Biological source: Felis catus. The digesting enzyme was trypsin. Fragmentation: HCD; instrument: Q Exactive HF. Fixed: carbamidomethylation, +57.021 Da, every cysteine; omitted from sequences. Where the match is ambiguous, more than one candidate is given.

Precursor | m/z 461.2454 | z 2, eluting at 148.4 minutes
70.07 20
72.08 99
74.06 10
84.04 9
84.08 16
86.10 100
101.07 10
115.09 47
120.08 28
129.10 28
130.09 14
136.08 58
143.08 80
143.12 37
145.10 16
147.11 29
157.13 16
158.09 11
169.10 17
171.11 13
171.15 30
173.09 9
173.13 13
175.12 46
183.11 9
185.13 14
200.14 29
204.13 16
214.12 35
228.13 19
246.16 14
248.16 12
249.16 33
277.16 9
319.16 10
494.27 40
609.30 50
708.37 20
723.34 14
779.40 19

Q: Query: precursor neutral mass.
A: 920.476 Da, calculated as (m/z − 1.00728) × 2.

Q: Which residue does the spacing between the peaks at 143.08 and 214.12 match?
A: They sit 71.04 apart, and that matches alanine (A) (residue mass 71.04).

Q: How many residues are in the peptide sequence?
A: 9 residues long.

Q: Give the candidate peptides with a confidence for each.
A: AAAVDFTAR
Confidence: firm

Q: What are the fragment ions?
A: 72.08 imm(V) | 143.08 b(2) | 609.30 y(5) | 115.09 a(2) | 175.12 y(1) | 494.27 y(4) | 143.12 internal AV-CO | 214.12 b(3) | 120.08 imm(F) | 708.37 y(6) | 779.40 y(7) | 145.10 internal TA-CO | 246.16 y(2) | 171.11 internal AV | 158.09 y(1)-NH3 | 74.06 imm(T) | 173.09 internal TA